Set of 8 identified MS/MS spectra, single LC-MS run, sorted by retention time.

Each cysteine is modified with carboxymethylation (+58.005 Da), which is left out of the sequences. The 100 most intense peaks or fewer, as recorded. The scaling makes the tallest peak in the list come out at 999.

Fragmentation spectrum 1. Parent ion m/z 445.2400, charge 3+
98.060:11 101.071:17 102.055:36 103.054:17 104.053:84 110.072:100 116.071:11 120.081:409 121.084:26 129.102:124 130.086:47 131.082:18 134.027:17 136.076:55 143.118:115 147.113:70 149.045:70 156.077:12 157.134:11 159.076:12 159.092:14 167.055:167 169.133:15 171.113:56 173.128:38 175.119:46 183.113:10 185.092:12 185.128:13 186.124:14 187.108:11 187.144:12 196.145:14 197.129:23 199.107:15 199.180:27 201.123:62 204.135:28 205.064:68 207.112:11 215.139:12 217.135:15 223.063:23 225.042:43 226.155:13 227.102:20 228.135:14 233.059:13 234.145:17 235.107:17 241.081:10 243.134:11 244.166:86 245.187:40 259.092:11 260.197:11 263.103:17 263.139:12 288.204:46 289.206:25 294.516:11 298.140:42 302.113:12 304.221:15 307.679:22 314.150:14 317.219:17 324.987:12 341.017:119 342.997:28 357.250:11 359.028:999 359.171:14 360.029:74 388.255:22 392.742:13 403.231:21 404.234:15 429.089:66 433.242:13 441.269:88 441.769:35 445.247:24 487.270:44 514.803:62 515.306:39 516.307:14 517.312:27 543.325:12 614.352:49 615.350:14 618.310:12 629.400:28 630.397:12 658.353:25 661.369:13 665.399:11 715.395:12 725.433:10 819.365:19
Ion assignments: 147.113 [y1 +K], 204.135 [y2 +G], 317.219 [y3 +L], 388.255 [y4 +A], 614.352 [y6 +PE], 307.679 [y6++], 715.395 [y7 +T], 487.270 [b4], 618.310 [b5 +M], 129.102 [y1-H2O], 130.086 [y1-NH3], 186.124 [y2-H2O], 187.108 [y2-NH3], 102.055 [immonium E], 104.053 [immonium M], 615.350 [y6 13C]
Match: KMNLMTPEALGK selected as M+1
Chance of being right: 90%
Alternatives: none in contention
Monoisotopic mass: 1331.6941 Da; Bonds covered: 7 of 11

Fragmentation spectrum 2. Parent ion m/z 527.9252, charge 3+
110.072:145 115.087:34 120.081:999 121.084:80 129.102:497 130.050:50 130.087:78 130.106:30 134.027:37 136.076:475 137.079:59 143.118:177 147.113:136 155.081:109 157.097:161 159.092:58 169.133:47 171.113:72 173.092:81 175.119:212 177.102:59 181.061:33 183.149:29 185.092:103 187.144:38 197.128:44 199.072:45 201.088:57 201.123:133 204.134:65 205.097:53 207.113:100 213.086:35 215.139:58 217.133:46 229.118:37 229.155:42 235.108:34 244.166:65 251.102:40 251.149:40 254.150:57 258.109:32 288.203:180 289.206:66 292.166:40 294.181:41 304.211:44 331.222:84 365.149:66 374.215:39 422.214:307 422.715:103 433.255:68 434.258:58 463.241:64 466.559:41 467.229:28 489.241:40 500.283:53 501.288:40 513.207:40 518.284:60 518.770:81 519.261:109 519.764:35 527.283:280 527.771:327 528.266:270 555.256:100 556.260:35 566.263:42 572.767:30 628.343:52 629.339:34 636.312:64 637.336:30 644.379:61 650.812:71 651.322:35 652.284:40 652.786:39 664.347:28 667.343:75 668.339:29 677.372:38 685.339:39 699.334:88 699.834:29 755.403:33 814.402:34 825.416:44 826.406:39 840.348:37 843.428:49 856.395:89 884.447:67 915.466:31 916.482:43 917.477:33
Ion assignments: 175.119 [y1 +R], 331.222 [y2 +R], 843.428 [y6], 422.214 [y6++], 572.767 [y8++ +WD], 650.812 [y10++ +GV], 699.334 [y11++ +P], 466.559 [y11+++], 185.092 [b2 +PS], 825.416 [y6-H2O], 157.097 [a2], 254.150 [a3], 159.092 [immonium W], 422.715 [y6++ 13C], 699.834 [y11++ 13C]
Match: PSPGVWDPNWDRR
Chance of being right: 98%
Alternatives: none in contention
Monoisotopic mass: 1580.7484 Da; Bonds covered: 6 of 12

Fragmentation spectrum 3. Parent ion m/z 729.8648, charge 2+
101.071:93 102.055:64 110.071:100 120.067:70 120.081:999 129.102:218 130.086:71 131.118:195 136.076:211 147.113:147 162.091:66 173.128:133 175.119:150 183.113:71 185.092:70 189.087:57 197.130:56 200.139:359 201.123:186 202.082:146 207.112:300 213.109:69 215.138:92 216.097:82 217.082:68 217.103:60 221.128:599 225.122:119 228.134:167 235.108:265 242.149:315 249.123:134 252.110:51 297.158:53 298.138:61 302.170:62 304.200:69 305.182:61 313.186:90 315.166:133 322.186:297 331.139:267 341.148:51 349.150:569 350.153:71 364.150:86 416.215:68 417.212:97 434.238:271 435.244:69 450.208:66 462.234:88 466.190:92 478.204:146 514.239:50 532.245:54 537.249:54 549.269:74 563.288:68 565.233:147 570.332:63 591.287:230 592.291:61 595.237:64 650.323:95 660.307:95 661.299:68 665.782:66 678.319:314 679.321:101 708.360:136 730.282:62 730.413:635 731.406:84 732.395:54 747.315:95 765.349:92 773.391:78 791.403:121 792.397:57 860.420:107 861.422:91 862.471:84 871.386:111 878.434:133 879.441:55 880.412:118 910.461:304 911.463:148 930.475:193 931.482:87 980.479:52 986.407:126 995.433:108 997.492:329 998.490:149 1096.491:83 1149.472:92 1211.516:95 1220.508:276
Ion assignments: 120.067 [y1 +T], 570.332 [y5], 910.461 [y8 +PEN], 997.492 [y9 +S], 235.108 [b2 +FS], 349.150 [b3 +N], 462.234 [b4 +I], 549.269 [b5 +S], 102.055 [y1-H2O], 215.138 [y2-H2O], 302.170 [y3-H2O], 980.479 [y9-NH3], 331.139 [b3-H2O], 532.245 [b5-NH3], 871.386 [b8-H2O], 207.112 [a2], 434.238 [a4], 297.158 [SNI-H2O internal], 315.166 [SNI internal], 341.148 [PEN internal], 478.204 [PENH internal], 591.287 [PENHI internal], 678.319 [PENHIS internal], 110.071 [immonium H], 120.081 [immonium F], 350.153 [b3 13C], 435.244 [a4 13C], 592.291 [PENHI internal 13C], 679.321 [PENHIS internal 13C], 911.463 [y8 13C], 998.490 [y9 13C]
Match: FSNISPENHISLT
Chance of being right: 99%
Alternatives: none in contention
Monoisotopic mass: 1457.7151 Da; Bonds covered: 6 of 12; Termini: one end was not made by the enzyme

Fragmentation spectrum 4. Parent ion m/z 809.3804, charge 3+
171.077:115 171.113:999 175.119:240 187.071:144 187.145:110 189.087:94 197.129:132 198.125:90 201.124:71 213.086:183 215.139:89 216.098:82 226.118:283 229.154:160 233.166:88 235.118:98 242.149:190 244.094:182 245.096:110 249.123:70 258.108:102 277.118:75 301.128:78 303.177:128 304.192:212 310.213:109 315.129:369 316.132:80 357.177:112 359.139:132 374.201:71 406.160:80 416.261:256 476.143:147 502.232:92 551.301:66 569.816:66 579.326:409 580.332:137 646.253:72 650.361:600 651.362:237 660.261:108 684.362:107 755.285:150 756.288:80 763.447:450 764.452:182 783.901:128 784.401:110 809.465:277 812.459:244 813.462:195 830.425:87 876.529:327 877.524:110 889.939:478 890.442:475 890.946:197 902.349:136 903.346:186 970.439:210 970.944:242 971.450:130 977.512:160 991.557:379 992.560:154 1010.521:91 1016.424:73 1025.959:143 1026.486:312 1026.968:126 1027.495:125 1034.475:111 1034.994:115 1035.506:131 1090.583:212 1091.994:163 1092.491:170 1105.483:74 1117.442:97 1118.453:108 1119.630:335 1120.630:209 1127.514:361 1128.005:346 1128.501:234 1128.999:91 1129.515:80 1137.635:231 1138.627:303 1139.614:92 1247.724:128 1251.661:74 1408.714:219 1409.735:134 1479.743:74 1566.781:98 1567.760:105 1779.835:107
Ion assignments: 175.119 [y1 +R], 303.177 [y2 +Q], 416.261 [y3 +L], 579.326 [y4 +Y], 650.361 [y5 +A], 763.447 [y6 +L], 876.529 [y7 +L], 991.557 [y8 +D], 1119.630 [y9 +Q], 1247.724 [y10 +K], 1408.714 [y11 +C], 1479.743 [y12 +A], 1566.781 [y13 +S], 783.901 [y13++], 889.939 [y15++ +PD], 970.439 [y16++ +C], 1034.475 [y17++ +Q], 1091.994 [y18++ +D], 1127.514 [y19++ +A], 171.113 [b2 +AV], 242.149 [b3 +A], 357.177 [b4 +D], 646.253 [b6 +QC], 551.301 [y9-H2O++], 1025.959 [y17-NH3++], 187.071 [AD internal], 213.086 [PD internal], 216.098 [DQ-CO internal], 244.094 [DQ internal], 315.129 [ADQ internal], 476.143 [ADQC internal], 660.261 [PDSACK internal], 316.132 [ADQ internal 13C], 580.332 [y4 13C], 651.362 [y5 13C], 764.452 [y6 13C], 784.401 [y13++ 13C], 890.442 [y15++ 13C], 890.946 [y15++ 13C2], 970.944 [y16++ 13C], 971.450 [y16++ 13C2], 992.560 [y8 13C], 1092.491 [y18++ 13C], 1120.630 [y9 13C], 1128.005 [y19++ 13C], 1128.501 [y19++ 13C2], 1128.999 [y19++ 13C3]
Match: AVADQCPDSACKQDLLAYLQR selected as M+2
Chance of being right: 99%
Alternatives: none in contention
Monoisotopic mass: 2423.1097 Da; Bonds covered: 18 of 20

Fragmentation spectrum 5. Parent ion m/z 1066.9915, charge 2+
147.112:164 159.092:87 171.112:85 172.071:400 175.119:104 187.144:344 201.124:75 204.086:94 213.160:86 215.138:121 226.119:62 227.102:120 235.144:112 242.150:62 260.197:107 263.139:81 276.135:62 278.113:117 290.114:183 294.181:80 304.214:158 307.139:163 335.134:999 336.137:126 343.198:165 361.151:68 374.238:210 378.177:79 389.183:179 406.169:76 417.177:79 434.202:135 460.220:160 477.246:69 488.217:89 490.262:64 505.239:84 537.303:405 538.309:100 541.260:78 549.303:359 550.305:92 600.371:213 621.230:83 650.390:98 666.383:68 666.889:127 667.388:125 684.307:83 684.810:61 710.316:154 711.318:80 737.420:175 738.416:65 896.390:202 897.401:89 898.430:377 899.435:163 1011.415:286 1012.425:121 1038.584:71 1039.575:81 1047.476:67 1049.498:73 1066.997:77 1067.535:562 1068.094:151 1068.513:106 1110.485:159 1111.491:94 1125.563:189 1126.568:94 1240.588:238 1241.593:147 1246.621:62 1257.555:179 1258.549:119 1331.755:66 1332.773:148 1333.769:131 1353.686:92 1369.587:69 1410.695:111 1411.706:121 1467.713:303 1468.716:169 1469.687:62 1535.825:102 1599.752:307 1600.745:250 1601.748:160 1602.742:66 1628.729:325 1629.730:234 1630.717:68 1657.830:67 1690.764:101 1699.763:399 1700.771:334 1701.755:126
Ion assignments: 147.112 [y1 +K], 260.197 [y2 +L], 374.238 [y3 +N], 537.303 [y4 +Y], 650.390 [y5 +I], 737.420 [y6 +S], 898.430 [y7 +C], 1125.563 [y9 +NI], 1240.588 [y10 +D], 1410.695 [y12 +GL], 1467.713 [y13 +G], 1628.729 [y14 +C], 1699.763 [y15 +A], 172.071 [b2 +GN], 335.134 [b3 +Y], 434.202 [b4 +V], 505.239 [b5 +A], 417.177 [b4-NH3], 488.217 [b5-NH3], 307.139 [a3], 477.246 [a5], 171.112 [VA internal], 201.124 [SI internal], 235.144 [YV-CO internal], 263.139 [YV internal], 278.113 [NY internal], 336.137 [b3 13C], 538.309 [y4 13C], 899.435 [y7 13C], 1126.568 [y9 13C], 1241.593 [y10 13C], 1411.706 [y12 13C], 1468.716 [y13 13C], 1629.730 [y14 13C], 1700.771 [y15 13C]
Match: GNYVACGGLDNICSIYNLK
Chance of being right: 99%
Alternatives: none in contention
Monoisotopic mass: 2131.9554 Da; Bonds covered: 15 of 18; Termini: one end was not made by the enzyme

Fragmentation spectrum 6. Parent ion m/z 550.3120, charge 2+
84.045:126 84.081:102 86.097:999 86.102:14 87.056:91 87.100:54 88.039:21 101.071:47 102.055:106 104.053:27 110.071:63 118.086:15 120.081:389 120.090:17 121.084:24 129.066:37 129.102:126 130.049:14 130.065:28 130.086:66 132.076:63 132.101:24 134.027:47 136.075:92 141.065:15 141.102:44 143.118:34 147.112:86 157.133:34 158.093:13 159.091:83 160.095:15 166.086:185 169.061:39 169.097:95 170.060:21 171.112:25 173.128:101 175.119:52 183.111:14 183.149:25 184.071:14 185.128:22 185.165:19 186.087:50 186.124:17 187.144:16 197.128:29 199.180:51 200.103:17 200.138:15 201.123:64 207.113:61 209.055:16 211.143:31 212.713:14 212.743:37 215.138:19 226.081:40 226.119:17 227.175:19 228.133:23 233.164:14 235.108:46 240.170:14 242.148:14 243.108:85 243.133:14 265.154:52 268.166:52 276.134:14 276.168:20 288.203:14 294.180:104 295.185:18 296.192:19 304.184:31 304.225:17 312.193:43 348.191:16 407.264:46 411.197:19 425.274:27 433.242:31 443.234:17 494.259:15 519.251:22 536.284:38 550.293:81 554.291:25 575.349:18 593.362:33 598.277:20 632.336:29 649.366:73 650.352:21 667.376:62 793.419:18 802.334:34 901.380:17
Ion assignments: 166.086 [y1 +F], 265.154 [y2 +V], 433.242 [y4 +PA], 243.108 [b2 +NQ], 554.291 [b5 +PLT], 667.376 [b6 +L], 226.081 [b2-NH3], 536.284 [b5-H2O], 649.366 [b6-H2O], 650.352 [b6-NH3], 87.056 [a1], 141.102 [PA-CO internal], 143.118 [AV-CO internal], 169.097 [PA internal], 171.112 [AV internal], 183.149 [PL-CO internal], 187.144 [LT-CO internal], 197.128 [LT-H2O internal], 211.143 [PL internal], 215.138 [LT internal], 226.119 [QP internal], 268.166 [PAV internal], 294.180 [PLT-H2O internal], 312.193 [PLT internal], 425.274 [PLTL internal], 593.362 [PLTLPA internal], 84.045 [immonium Q-NH3], 86.097 [immonium L/I], 101.071 [immonium Q], 120.081 [immonium F], 87.100 [immonium L/I 13C], 121.084 [immonium F 13C], 295.185 [PLT-H2O internal 13C]
Match: NQPLTLPAVF
Chance of being right: 99%
Alternatives: none in contention
Monoisotopic mass: 1098.6073 Da; Bonds covered: 5 of 9; Termini: one end was not made by the enzyme

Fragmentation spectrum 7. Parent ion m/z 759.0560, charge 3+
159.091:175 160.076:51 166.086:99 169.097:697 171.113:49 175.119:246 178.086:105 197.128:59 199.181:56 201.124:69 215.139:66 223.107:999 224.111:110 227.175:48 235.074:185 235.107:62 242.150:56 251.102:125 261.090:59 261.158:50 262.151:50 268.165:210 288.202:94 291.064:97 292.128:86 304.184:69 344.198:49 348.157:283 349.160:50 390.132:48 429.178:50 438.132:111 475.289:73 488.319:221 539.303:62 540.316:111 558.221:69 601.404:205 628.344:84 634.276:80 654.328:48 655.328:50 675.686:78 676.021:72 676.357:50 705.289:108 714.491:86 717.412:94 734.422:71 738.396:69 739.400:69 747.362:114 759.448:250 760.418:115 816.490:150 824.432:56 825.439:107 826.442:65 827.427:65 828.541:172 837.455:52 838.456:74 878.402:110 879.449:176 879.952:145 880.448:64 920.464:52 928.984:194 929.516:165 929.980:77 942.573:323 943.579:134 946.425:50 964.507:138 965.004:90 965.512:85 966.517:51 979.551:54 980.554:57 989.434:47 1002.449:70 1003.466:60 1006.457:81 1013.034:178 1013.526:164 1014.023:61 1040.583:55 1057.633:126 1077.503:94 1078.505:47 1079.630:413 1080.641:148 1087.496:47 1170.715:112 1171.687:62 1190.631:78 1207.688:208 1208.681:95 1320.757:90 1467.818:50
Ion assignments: 175.119 [y1 +R], 288.202 [y2 +L], 488.319 [y4 +SI], 601.404 [y5 +L], 714.491 [y6 +L], 828.541 [y7 +N], 942.573 [y8 +N], 1079.630 [y9 +H], 540.316 [y9++], 1207.688 [y10 +Q], 1320.757 [y11 +L], 1467.818 [y12 +F], 734.422 [y12++], 879.449 [y14++ +CE], 928.984 [y15++ +V], 964.507 [y16++ +A], 1013.034 [y17++ +P], 675.686 [y17+++], 251.102 [b2 +SY], 348.157 [b3 +P], 920.464 [y15-NH3++], 223.107 [a2], 169.097 [PA internal], 171.113 [AV internal], 199.181 [LL-CO internal], 201.124 [LS internal], 227.175 [LL internal], 242.150 [LQ internal], 261.090 [VC internal], 261.158 [FL internal], 268.165 [PAV internal], 291.064 [CE internal], 390.132 [VCE internal], 429.178 [PAVC internal], 438.132 [CEF internal], 558.221 [PAVCE internal], 705.289 [PAVCEF internal], 224.111 [a2 13C], 349.160 [b3 13C], 676.021 [y17+++ 13C], 676.357 [y17+++ 13C2], 879.952 [y14++ 13C], 880.448 [y14++ 13C2], 943.579 [y8 13C], 965.004 [y16++ 13C], 965.512 [y16++ 13C2], 1080.641 [y9 13C], 1208.681 [y10 13C]
Match: SYPAVCEFLQHNNLLSILR
Chance of being right: 99%
Alternatives: none in contention
Monoisotopic mass: 2274.1467 Da; Bonds covered: 15 of 18; Termini: one end was not made by the enzyme

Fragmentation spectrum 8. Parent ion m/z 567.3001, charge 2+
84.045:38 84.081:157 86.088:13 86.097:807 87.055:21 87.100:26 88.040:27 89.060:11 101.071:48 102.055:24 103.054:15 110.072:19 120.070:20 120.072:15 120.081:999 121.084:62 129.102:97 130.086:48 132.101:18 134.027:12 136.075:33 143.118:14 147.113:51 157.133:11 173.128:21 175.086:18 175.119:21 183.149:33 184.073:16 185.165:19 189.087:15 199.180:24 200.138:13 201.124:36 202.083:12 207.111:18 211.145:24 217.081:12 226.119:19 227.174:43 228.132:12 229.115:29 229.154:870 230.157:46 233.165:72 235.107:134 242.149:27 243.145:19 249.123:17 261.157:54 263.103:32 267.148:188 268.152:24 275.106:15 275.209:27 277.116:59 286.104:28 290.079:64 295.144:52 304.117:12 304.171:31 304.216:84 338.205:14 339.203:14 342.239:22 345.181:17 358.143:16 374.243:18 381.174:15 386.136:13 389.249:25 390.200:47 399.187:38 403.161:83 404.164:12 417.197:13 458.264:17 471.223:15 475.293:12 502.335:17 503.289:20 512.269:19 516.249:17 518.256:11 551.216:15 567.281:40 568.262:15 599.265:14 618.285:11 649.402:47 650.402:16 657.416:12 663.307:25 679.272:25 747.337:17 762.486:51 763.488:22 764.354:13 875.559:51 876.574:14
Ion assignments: 132.101 [y1 +L], 229.154 [y2 +P], 342.239 [y3 +L], 277.116 [b2 +FE], 390.200 [b3 +L], 551.216 [b4 +C], 679.272 [b5 +Q], 211.145 [y2-H2O], 249.123 [a2], 199.180 [LL-CO internal], 227.174 [LL internal], 242.149 [QL internal], 275.106 [LC internal], 290.079 [CQ internal], 403.161 [LCQ internal], 516.249 [LCQL internal], 84.045 [immonium E-H2O], 86.097 [immonium L/I], 101.071 [immonium Q], 102.055 [immonium E], 120.081 [immonium F], 87.100 [immonium L/I 13C], 121.084 [immonium F 13C], 230.157 [y2 13C], 404.164 [LCQ internal 13C]
Match: FELCQLLPL
Chance of being right: 99%
Alternatives: none in contention
Monoisotopic mass: 1132.5838 Da; Bonds covered: 7 of 8; Termini: one end was not made by the enzyme

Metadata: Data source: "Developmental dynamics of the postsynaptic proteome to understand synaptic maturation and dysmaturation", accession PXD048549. Species in the dataset: Callithrix jacchus and Mus musculus. The study tracks how the protein composition of the postsynaptic density changes during brain development in mice (2 to 12 weeks) and common marmosets (0 to 24 months) using label-free proteomics of purified postsynaptic density fractions. This dataset holds a single marmoset brain run, so it supports no within-dataset comparison. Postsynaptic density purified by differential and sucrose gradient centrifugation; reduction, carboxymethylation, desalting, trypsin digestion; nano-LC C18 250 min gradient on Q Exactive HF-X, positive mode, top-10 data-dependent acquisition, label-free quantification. Sample conditions: health: normal; time: adult; extract: postsynaptic density fraction. The enzyme used for digestion was trypsin. The spectra come from Q Exactive HF-X, and fragmentation was by HCD.